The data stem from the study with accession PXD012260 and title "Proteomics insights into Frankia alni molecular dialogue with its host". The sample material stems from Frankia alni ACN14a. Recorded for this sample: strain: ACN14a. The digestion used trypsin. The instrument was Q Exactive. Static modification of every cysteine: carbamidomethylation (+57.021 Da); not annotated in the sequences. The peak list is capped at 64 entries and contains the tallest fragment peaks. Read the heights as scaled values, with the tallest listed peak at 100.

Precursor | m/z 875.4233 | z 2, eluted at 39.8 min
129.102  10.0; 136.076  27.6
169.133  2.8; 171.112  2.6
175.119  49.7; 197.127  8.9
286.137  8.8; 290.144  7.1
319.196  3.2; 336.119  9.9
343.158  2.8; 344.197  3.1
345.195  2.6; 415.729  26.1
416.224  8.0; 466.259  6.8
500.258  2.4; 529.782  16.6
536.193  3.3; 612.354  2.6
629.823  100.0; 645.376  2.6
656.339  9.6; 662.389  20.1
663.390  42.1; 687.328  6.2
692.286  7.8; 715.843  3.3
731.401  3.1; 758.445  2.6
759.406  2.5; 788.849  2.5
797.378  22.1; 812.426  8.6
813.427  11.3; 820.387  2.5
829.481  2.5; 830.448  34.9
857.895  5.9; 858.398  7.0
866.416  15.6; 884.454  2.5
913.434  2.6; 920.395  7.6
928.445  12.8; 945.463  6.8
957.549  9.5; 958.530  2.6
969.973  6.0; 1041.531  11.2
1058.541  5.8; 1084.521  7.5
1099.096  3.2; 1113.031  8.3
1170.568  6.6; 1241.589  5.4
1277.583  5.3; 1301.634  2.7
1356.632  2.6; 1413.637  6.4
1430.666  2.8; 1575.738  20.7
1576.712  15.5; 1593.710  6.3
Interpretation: GVYGDAEIDAELARDR
Conf.: firm, 99%
Modified residues: none
Chemical formula: C73H116N22O28
Monoisotopic mass: 1748.8329 Da
Share of listed intensity explained: 66%
Bond coverage: 10 of 15
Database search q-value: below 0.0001
Taxon: Frankia alni
Measured neutral mass: 1748.832 Da
Peaks accounted for: a2 = 129.10, immonium Y = 136.08, y1 = 175.12, y2 = 290.14, internal YGD = 336.12, y4-NH3 = 500.26, y9^2 = 529.78, y5-H2O = 612.35, y11^2 = 629.82, y12^2 = 687.33, b7 = 692.29, y13^2 = 715.84, y6 = 759.41, y14-NH3^2 = 788.85, y14^2 = 797.38, y7-H2O = 812.43, y7-NH3 = 813.43, y7 = 830.45, precursor-H2O^2 = 866.42, b9 = 920.40, y8-NH3 = 928.45, y8 = 945.46, y9-NH3 = 1041.53, y9 = 1058.54, y10-NH3 = 1170.57, y11-NH3 = 1241.59, y12-NH3 = 1356.63, y13-NH3 = 1413.64, y13 = 1430.67, b15 = 1575.74, y14-NH3 = 1576.71
Looks chimeric with: IESHNHPSFVEPYQGAATGVGGIVR (3+, m/z 874.77): y8 = 758.45, y9 = 829.48, y11 = 957.55, b11 = 1277.58